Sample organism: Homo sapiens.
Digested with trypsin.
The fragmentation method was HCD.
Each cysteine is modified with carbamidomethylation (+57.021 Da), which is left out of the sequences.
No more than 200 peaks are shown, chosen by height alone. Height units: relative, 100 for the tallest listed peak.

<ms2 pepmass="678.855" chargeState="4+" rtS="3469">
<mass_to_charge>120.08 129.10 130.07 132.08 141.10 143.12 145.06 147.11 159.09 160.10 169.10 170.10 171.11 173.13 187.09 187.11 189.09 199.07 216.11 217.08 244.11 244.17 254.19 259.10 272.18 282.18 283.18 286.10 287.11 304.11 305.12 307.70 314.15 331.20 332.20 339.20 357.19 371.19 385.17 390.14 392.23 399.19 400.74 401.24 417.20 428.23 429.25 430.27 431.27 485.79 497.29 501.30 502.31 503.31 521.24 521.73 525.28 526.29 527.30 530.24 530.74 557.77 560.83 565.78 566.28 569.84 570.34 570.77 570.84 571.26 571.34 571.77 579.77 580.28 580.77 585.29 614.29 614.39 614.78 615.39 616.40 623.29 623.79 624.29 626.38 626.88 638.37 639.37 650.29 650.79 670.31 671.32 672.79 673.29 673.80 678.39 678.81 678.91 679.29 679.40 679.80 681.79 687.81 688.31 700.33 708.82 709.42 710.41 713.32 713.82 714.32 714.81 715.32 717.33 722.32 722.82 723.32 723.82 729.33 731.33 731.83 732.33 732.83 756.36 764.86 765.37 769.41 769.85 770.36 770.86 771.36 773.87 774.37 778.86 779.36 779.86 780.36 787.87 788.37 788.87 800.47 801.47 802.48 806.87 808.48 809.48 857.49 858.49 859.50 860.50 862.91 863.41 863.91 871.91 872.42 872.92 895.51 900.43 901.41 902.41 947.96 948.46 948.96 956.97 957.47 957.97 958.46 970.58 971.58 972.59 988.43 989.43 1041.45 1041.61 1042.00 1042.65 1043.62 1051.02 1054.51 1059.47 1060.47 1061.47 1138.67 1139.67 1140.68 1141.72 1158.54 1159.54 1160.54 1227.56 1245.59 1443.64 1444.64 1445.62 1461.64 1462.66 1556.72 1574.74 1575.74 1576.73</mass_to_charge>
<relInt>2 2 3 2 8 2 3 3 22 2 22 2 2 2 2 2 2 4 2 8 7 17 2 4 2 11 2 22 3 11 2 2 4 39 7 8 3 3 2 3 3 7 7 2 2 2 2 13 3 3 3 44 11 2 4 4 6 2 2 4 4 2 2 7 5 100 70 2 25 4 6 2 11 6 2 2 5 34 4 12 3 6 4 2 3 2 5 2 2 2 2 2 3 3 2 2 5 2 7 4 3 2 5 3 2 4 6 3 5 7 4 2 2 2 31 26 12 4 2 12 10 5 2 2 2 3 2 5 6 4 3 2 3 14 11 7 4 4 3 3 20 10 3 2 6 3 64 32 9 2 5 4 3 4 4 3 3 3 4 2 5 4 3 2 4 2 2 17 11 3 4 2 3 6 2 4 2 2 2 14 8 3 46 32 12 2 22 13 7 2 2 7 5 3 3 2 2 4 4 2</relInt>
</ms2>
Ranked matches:
- GSNMFNHLSAVSESIPALGWIAVSPK [very high]
Theoretical neutral mass: 2711.3741 Da
Intensity explained: 85%
Bond coverage: 21 of 25
Protein's organism: Homo sapiens
Precursor neutral mass: 2711.391 Da
Order taken from the database: G1-S2, F5-L8
Peak assignments:
- 120.08: Imm-F
- 129.10: y1-18
- 141.10: internal PA-28
- 143.12: internal AV-28
- 145.06: b2
- 147.11: y1
- 159.09: Imm-W
- 160.10: Imm-W M+1
- 169.10: internal PA
- 170.10: internal PA M+1
- 171.11: internal AV
- 187.11: internal VS
- 189.09: internal SE-28
- 199.07: internal SE-18
- 216.11: internal GW-28
- 217.08: internal SE
- 244.11: internal GW
- 244.17: y2
- 259.10: b3
- 282.18: internal IPA
- 283.18: internal IPA M+1
- 286.10: internal SES-18
- 287.11: internal SES-18 M+1
- 304.11: internal SES
- 305.12: internal SES M+1
- 307.70: y6^2
- 331.20: y3
- 332.20: y3 M+1
- 339.20: internal PALG
- 390.14: b4
- 392.23: y7-17^2
- 400.74: y7^2
- 401.24: y7^2 M+1
- 417.20: internal SESI
- 428.23: internal ALGW
- 429.25: y8^2
- 430.27: y4
- 431.27: y4 M+1
- 485.79: y9^2
- 501.30: y5
- 502.31: y5 M+1
- 503.31: y5 M+2
- 521.24: b10-18^2
- 525.28: internal PALGW
- 526.29: internal PALGW M+1
- 530.24: b10^2
- 530.74: b10^2 M+1
- 560.83: y11-18^2
- 569.84: y11^2
- 570.34: y11^2 M+1
- 570.77: b11-18^2
- 570.84: y11^2 M+2
- 571.26: b11-17^2
- 571.34: y11^2 M+3
- 571.77: b11-17^2 M+1
- 579.77: b11^2
- 580.28: b11^2 M+1
- 580.77: b11^2 M+2
- 614.29: b12-18^2
- 614.39: y6
- 614.78: b12-18^2 M+1
- 615.39: y6 M+1
- 616.40: y6 M+2
- 623.29: b12^2
- 623.79: b12^2 M+1
- 624.29: b12^2 M+2
- 626.38: y12^2
- 626.88: y12^2 M+1
- 638.37: internal PALGWI
- 639.37: internal PALGWI M+1
- 687.81: b13^2
- 688.31: b13^2 M+1
- 722.32: b14-18^2
- 722.82: b14-18^2 M+1
- 723.32: b14-18^2 M+2
- 723.82: b14-18^2 M+3
- 731.33: b14^2
- 731.83: b14^2 M+1
- 732.33: b14^2 M+2
- 732.83: b14^2 M+3
- 778.86: b15-18^2
- 779.36: b15-18^2 M+1
- 779.86: b15-18^2 M+2
- 780.36: b15-18^2 M+3
- 787.87: b15^2
- 788.37: b15^2 M+1
- 788.87: b15^2 M+2
- 800.47: y7
- 801.47: y7 M+1
- 802.48: y7 M+2
- 857.49: y8
- 858.49: y8 M+1
- 859.50: y8 M+2
- 860.50: y8 M+3
- 862.91: b17-18^2
- 863.41: b17-18^2 M+1
- 863.91: b17-18^2 M+2
- 871.91: b17^2
- 872.42: b17^2 M+1
- 872.92: b17^2 M+2
- 901.41: b8
- 902.41: b8 M+1
- 947.96: b19-18^2
- 948.46: b19-18^2 M+1
- 948.96: b19-18^2 M+2
- 956.97: b19^2
- 957.47: b19^2 M+1
- 957.97: b19^2 M+2
- 958.46: b19^2 M+3
- 970.58: y9
- 971.58: y9 M+1
- 972.59: y9 M+2
- 988.43: b9
- 989.43: b9 M+1
- 1041.61: y10
- 1059.47: b10
- 1060.47: b10 M+1
- 1061.47: b10 M+2
- 1138.67: y11
- 1139.67: y11 M+1
- 1140.68: y11 M+2
- 1158.54: b11
- 1159.54: b11 M+1
- 1160.54: b11 M+2
- 1227.56: b12-18
- 1443.64: b14-18
- 1444.64: b14-18 M+1
- 1461.64: b14
- 1462.66: b14 M+1
- 1556.72: b15-18
- 1574.74: b15
- 1575.74: b15 M+1
- 1576.73: b15 M+2